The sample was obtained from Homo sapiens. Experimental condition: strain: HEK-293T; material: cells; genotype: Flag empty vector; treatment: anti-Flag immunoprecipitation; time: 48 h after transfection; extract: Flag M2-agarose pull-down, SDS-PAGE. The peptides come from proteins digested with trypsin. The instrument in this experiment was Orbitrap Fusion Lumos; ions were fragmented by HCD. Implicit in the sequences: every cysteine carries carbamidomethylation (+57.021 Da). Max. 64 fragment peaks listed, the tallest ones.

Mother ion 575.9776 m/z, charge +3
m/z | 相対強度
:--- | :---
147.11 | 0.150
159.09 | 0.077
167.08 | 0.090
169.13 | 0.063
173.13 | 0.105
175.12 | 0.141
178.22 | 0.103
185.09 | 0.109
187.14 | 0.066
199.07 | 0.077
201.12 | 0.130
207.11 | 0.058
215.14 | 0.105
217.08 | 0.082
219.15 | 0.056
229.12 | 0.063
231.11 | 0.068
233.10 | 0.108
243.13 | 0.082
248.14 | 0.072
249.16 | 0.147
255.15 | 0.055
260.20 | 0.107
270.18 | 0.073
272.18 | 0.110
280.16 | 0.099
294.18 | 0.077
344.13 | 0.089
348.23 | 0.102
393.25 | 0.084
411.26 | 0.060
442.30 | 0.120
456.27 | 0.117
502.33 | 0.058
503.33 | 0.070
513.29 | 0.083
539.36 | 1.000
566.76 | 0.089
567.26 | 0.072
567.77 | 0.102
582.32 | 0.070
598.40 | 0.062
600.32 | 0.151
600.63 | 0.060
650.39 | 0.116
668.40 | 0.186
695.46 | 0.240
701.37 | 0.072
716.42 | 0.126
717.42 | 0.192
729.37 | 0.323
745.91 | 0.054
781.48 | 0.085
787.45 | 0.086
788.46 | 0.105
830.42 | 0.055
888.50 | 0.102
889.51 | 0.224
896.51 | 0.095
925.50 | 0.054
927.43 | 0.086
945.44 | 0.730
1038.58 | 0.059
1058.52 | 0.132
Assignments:
- 147.11: y1+ +K
- 173.13: y3++ +VV
- 442.30: y4+ +P
- 539.36: y5+ +P
- 270.18: y5++
- 668.40: y6+ +E
- 781.48: y7+ +L
- 896.51: y8+ +D
- 456.27: b3+ +RWI
- 513.29: b4+ +G
- 600.32: b5+ +S
- 729.37: b6+ +E
- 830.42: b7+ +T
- 945.44: b8+ +D
- 1058.52: b9+ +L
- 650.39: y6-H2O+
- 582.32: b5-H2O+
- 927.43: b8-H2O+
- 701.37: a6+
- 199.07: internal SE-H2O
- 201.12: internal DL-CO
- 215.14: internal LE-CO
- 217.08: internal SE
- 229.12: internal DL
- 243.13: internal LE
- 294.18: internal PPV
- 393.25: internal PPVV
- 159.09: immonium W
Putative peptide: RWIGSETDLEPPVVK (confidence 99%)
Formula: C78H124N20O24; Precursor mass error: +0.7 ppm; Intensity explained: 57%; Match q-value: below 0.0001; Protein: Protein phosphatase 1 regulatory subunit 12A (PPP1R12A, O14974); Residues: 16-30